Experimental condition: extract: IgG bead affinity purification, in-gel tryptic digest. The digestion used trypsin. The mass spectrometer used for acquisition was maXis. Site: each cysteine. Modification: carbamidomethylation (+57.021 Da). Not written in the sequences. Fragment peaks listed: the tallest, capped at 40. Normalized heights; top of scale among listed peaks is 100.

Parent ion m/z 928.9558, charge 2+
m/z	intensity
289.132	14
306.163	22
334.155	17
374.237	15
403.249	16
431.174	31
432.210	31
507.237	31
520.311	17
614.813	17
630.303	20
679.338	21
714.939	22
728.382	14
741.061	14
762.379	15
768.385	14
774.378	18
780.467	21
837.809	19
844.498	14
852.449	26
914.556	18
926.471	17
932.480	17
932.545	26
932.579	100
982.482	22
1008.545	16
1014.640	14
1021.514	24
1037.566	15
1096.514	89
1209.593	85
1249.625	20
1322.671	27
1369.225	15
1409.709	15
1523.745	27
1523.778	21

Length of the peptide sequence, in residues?
Peptide length = 15 residues.

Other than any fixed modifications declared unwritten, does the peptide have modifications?
No, nothing to report.

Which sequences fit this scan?
WFNSILDEYSEVLNK (99%)

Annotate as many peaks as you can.
374.237: y3
852.449: y7
1096.514: y9
1209.593: y10
1322.671: y11
1409.709: y12
1523.745: y13
762.379: y13++
334.155: b2
431.174: b3-NH3
630.303: b5-H2O
306.163: a2

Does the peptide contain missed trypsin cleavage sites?
None.

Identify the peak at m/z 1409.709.
m/z 1409.709 = y12; the last 12 residues (SILDEYSEVLNK), charge 1+.